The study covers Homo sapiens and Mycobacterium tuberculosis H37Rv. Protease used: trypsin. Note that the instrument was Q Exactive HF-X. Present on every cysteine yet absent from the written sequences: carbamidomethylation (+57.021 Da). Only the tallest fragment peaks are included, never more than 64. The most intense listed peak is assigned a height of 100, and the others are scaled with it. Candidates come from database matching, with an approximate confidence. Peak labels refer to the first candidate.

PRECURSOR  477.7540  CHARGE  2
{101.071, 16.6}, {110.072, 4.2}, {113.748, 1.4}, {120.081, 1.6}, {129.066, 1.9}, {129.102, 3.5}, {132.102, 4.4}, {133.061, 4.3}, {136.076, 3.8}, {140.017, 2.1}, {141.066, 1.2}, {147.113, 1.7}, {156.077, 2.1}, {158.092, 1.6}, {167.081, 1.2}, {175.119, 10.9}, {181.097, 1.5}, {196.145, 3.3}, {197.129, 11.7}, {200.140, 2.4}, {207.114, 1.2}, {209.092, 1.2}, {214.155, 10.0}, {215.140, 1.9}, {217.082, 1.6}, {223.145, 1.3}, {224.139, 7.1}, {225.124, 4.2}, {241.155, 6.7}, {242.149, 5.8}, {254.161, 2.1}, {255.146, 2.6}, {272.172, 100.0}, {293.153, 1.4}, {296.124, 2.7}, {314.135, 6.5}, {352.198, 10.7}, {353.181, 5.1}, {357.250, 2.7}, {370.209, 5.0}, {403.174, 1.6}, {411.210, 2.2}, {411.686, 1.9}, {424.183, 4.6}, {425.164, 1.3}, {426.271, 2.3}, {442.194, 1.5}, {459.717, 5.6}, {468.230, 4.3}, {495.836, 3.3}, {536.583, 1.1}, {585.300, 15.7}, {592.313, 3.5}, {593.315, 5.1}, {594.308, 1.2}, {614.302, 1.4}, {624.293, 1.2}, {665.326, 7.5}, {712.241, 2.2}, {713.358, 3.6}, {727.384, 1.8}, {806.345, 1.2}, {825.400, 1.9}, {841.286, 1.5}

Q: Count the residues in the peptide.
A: It has 8 residues.

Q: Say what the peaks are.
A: 101.071 [a_1]; 158.092 [y_1-NH3]; 175.119 [y_1]; 214.155 [a_2]; 217.082 [int(TD)]; 224.139 [b_2-H2O]; 225.124 [b_2-NH3]; 242.149 [b_2]; 254.161 [y_2-H2O]; 255.146 [y_2-NH3]; 272.172 [y_2]; 293.153 [y_5 2+]; 296.124 [int(PTD-H2O)]; 314.135 [int(PTD)]; 352.198 [b_3-H2O]; 353.181 [b_3-NH3]; 370.209 [b_3]; 442.194 [int(QPTD)]; 585.300 [y_5]; 665.326 [b_6-H2O]; 713.358 [y_6]

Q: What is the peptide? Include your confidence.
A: QLQPTDPR (prob. 0.90)

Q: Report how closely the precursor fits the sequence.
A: The calculated m/z equals 477.7538; accordingly, the error equals +0.4 ppm.

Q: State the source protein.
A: Secreted protein (Rv1006, O05592, Mycobacterium tuberculosis), residues 95 to 102.